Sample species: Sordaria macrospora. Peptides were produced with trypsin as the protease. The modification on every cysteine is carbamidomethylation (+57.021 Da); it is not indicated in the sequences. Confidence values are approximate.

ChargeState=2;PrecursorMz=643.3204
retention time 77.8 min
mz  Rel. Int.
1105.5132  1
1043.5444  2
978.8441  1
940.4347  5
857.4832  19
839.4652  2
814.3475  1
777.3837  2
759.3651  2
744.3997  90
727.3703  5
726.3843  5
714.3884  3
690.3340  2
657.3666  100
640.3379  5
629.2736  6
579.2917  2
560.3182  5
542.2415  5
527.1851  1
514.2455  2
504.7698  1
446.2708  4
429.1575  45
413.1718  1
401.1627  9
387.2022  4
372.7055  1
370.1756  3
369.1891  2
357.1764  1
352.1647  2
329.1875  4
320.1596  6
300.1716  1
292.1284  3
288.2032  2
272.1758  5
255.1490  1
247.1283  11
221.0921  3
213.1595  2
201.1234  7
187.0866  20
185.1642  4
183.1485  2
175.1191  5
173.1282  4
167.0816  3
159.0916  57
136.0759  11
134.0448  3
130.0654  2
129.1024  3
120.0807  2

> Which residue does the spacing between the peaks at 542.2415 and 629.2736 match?
The spacing comes out at 87.0321. That corresponds to serine (S), residue mass 87.0320.

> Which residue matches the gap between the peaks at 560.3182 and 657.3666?
The distance between the peaks is 97.0484, which fits the residue mass of proline (P), 97.0528.

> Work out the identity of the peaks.
y1 at 175.12, y2 at 288.20, y4 at 446.27, y5 at 560.32, y6 at 657.37, y6^2 at 329.19, y7 at 744.40, y7^2 at 372.71, y8 at 857.48, b3 at 429.16, b4 at 542.24, b5 at 629.27, y6-NH3 at 640.34, y7-H2O at 726.38, y7-NH3 at 727.37, y8-H2O at 839.47, y10-NH3^2 at 579.29, a3 at 401.16, a4 at 514.25, internal LS-CO at 173.13, internal LS at 201.12, internal WL-CO at 272.18, internal WL at 300.17, internal WLS-H2O at 369.19, internal WLS at 387.20, imm W at 159.09

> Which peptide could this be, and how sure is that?
[Gln->pyro-Glu]-QMWLSPNGTIR
Estimated confidence: near certain, 99%

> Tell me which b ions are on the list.
b3, b4 and b5.